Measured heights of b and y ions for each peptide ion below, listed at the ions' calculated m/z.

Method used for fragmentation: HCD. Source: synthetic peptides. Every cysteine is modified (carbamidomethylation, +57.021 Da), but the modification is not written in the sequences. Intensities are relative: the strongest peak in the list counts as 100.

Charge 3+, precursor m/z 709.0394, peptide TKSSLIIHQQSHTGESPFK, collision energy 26
147.113/7 y1+
230.150/20 b2+
317.182/2 b3+
391.234/5 y3+
623.297/5 y11++
664.330/5 y6+
680.870/5 b12++
691.826/12 y12++
748.368/12 y13++
765.378/7 y7+
804.910/12 y14++
824.426/5 b15++
861.452/10 y15++
867.942/5 b16++
902.437/5 y8+
904.968/12 y16++
948.484/100 y17++
990.003/5 b18++
1117.527/2 y10+

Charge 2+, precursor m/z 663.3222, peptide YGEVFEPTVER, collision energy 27
175.119/3 y1+
221.092/24 b2+
301.169/2 y5++
304.162/3 y2+
350.135/64 b3+
439.224/1 y7++
449.203/22 b4+
488.759/1 y8++
504.278/2 y4+
553.280/1 y9++
596.271/5 b5+
601.330/72 y5+
725.314/6 b6+
730.373/41 y6+
877.441/100 y7+
976.510/27 y8+
1105.552/4 y9+
1162.574/10 y10+

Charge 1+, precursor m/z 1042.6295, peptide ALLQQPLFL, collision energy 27
185.128/5 b2+
279.170/12 y2+
298.213/10 b3+
392.254/2 y3+
426.271/25 b4+
489.307/100 y4+
554.330/68 b5+
617.366/24 y5+
651.382/8 b6+
745.424/7 y6+
764.466/20 b7+
858.508/4 y7+
911.535/33 b8+

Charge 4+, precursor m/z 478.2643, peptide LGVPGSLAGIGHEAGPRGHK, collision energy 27
147.113/2 y1+
171.113/9 b2+
270.181/7 b3+
361.706/1 y7++
426.228/4 y8++
494.757/3 y9++
496.267/2 y15+++
515.274/3 y16+++
523.268/8 y10++
547.625/100 y17+++
579.810/3 y11++
580.648/2 y18+++
608.321/13 y12++
643.839/14 y13++
651.369/1 y6+
700.381/4 y14++
722.406/3 y7+
743.897/9 y15++
772.408/17 y16++
820.934/4 y17++
851.448/1 y8+

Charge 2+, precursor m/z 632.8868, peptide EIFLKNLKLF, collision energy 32
166.086/97 y1+
243.134/100 b2+
279.170/85 y2+
390.202/60 b3+
407.265/21 y3+
503.286/17 b4+
511.823/53 y8++
550.347/34 b9++
568.366/18 y9++
634.392/16 y5+
745.424/18 b6+
762.487/49 y6+
875.571/41 y7+
986.603/16 b8+
1022.640/53 y8+

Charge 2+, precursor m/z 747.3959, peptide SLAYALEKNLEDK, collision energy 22
147.113/28 y1+
201.123/34 b2+
262.140/93 y2+
272.160/45 b3+
391.182/10 y3+
435.224/17 b4+
504.266/7 y4+
506.261/21 b5+
530.288/9 y9++
611.819/51 y10++
618.309/22 y5+
619.345/13 b6+
647.338/100 y11++
703.880/6 y12++
746.404/35 y6+
875.447/39 y7+
988.531/48 y8+
990.525/3 b9+
1059.568/53 y9+
1103.609/7 b10+
1222.631/24 y10+
1232.652/35 b11+
1293.668/18 y11+
1347.679/23 b12+

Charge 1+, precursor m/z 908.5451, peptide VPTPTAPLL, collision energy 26
197.128/4 b2+
298.176/7 b3+
342.239/32 y3+
395.229/1 b4+
413.276/11 y4+
496.277/10 b5+
567.314/100 b6+
611.376/71 y6+
664.366/3 b7+
712.424/10 y7+
777.451/24 b8+
809.477/12 y8+

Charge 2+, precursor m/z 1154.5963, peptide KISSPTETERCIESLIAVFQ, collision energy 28
147.076/4 y1+
294.145/15 y2+
329.218/1 b3+
393.213/3 y3+
416.250/2 b4+
464.250/5 y4+
577.334/3 y5+
743.393/2 b7+
766.375/2 b13++
809.891/2 b14++
866.433/16 b15++
922.975/36 b16++
958.493/59 b17++
973.484/1 b9+
1008.028/100 b18++
1081.562/42 b19++

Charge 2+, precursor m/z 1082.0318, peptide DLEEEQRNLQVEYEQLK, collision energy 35
147.113/100 y1+
229.118/79 b2+
260.197/93 y2+
388.255/48 y3+
487.203/22 b4+
517.298/33 y4+
564.270/52 b9++
628.299/60 b10++
680.361/40 y5+
809.404/41 y6+
900.406/31 b7+
908.472/28 y7+
1127.533/31 b9+
1255.591/53 b10+
1354.660/35 b11+
1483.702/41 b12+